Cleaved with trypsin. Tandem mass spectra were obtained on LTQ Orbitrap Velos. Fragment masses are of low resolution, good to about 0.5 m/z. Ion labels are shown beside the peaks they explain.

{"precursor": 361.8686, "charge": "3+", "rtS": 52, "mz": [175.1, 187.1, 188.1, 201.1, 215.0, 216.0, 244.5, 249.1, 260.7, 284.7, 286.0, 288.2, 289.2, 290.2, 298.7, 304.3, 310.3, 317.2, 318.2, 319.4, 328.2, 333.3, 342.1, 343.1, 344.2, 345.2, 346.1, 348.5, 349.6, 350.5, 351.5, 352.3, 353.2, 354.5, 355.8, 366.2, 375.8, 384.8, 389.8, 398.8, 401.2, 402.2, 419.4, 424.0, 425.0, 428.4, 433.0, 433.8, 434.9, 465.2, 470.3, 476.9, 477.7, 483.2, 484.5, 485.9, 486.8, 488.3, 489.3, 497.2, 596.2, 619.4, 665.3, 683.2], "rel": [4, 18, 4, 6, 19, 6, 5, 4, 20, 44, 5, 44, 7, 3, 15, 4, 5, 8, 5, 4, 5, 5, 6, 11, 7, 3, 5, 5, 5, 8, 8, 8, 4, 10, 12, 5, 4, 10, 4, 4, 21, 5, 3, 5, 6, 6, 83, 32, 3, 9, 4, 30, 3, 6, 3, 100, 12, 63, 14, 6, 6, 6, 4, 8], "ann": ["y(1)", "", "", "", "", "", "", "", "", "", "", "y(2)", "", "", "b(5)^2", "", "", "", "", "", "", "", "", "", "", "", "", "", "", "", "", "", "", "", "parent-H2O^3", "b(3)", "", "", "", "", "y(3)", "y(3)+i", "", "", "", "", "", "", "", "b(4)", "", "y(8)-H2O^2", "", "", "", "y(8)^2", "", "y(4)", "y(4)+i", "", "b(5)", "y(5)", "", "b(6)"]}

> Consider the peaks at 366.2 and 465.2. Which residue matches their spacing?
The residue mass of valine (V) is 99.1, which matches the gap of 99.0.

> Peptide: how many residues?
The peptide is 9 residues long.

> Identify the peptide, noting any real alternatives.
IDHVMSLLR
Probability: 0.99

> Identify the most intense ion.
Ion y(8)^2 is the peak at m/z 485.9: the last 8 residues (DHVMSLLR), charge 2+.

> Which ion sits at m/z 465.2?
m/z 465.2 represents b(4), namely the first 4 residues (IDHV), charge 1+.